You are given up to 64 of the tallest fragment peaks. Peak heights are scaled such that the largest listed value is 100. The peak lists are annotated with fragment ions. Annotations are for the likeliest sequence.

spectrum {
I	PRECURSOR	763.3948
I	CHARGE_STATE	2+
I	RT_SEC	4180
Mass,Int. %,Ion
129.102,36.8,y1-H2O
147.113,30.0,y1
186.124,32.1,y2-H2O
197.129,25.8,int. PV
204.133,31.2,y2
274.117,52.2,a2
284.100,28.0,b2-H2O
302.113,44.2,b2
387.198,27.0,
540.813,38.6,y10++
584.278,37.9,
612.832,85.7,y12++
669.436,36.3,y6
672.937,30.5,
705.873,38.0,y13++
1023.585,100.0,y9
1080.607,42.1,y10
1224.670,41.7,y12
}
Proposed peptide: DWGSGPQELRPVGK
Certainty: 99%
Modifications: none
Precursor mass error: +4.3 ppm
Backbone bonds with an ion: 7 of 13
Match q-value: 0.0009
Protein match: Serpin domain-containing protein (CHLRE_16g679550v5, A0A2K3CV60)

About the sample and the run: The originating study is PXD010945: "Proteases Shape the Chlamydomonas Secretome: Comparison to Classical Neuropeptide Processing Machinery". The sample is from Chlamydomonas reinhardtii. Experimental condition: material: soluble secretome of mating gametes; extract: SDS-PAGE gel slice, tryptic digest. Cleaved with trypsin. Spectrometer: Orbitrap Fusion.